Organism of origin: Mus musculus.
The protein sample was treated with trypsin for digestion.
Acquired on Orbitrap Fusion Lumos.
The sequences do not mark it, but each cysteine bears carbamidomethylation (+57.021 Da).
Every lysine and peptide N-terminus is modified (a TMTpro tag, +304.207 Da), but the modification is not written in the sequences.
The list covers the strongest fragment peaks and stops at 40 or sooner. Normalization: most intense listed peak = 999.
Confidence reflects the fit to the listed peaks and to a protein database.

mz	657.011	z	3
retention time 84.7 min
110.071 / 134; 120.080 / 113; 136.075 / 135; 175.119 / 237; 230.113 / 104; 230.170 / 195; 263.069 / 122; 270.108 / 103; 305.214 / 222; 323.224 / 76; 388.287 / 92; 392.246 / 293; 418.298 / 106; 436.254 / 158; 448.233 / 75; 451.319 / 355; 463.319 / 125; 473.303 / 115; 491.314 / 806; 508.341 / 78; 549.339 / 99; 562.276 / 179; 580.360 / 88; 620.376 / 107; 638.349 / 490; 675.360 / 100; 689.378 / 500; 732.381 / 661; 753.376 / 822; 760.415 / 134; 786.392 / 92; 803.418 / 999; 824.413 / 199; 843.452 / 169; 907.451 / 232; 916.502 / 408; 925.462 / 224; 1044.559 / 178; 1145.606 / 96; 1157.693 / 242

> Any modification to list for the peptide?
Yes, the peptide has oxidation on M3.

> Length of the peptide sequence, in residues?
Residue count: 15.

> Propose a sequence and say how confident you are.
SVM(ox)DATQIAGLNCLR 99%

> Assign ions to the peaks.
{"y1": 175.119, "internal TQ": 230.113, "internal M(ox)D": 263.069, "intact tag": 305.214, "b1": 392.246, "y3": 448.233, "a2": 463.319, "b2-H2O": 473.303, "b2": 491.314, "y4": 562.276, "b3": 638.349, "y5": 675.360, "b4-CH4SO": 689.378, "y6": 732.381, "b4": 753.376, "b5-CH4SO": 760.415, "y7-NH3": 786.392, "y7": 803.418, "b5": 824.413, "b6-H2O": 907.451, "y8": 916.502, "b6": 925.462, "y9": 1044.559, "y10": 1145.606}

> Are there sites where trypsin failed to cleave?
It has none.

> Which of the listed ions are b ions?
b1, b2, b3, b4, b5 and b6.

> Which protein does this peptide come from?
Heat shock 70 kDa protein 4 (Hspa4, Q61316), residues 155 to 169.